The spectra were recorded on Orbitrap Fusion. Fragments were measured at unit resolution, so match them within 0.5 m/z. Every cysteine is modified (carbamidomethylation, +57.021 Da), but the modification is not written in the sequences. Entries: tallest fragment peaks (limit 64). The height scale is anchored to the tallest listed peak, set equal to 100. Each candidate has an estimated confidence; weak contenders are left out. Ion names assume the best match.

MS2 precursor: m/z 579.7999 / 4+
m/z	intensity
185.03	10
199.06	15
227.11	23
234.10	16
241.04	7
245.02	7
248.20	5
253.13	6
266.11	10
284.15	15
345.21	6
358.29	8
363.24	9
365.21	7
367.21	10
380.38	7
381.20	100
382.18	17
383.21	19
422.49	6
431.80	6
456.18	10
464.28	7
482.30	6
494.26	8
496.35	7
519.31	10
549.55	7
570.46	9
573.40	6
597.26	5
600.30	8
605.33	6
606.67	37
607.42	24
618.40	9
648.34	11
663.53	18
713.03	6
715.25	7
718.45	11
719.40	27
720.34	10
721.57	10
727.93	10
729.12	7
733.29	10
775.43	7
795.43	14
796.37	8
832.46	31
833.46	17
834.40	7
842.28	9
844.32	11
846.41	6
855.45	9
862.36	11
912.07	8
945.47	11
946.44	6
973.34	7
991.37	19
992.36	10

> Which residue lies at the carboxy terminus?
The residue is lysine (K).

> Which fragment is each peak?
266.11 y2-H2O | 284.15 y2 | 363.24 y3-H2O | 367.21 b6^2 | 381.20 y3 | 382.18 y3 iso1 | 431.80 b7^2 | 494.26 y4 | 496.35 b8^2 | 600.30 b5-H2O | 606.67 y11^2 | 618.40 b5 | 663.53 y12^2 | 718.45 y6-H2O | 727.93 y13^2 | 733.29 b6 | 844.32 b7-H2O | 846.41 b15-H2O^2 | 855.45 b15^2 | 862.36 b7 | 912.07 b16^2 | 973.34 b8-H2O | 991.37 b8 | 992.36 b8 iso1

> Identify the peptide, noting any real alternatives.
K(+8.01)K(+8.01)DDDDEEIGGPK(+8.01)EELIPEK(+8.01)
Estimated confidence: 0.99
Alternatives: -

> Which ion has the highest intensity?
m/z 381.20 is identified as y3, representing the last 3 residues (PEK), charge 1+.

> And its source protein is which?
N-alpha-acetyltransferase 15, NatA auxiliary subunit (NAA15, Q9BXJ9), residues 627 to 646.

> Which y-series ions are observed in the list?
y2, y3, y4, y11, y12 and y13.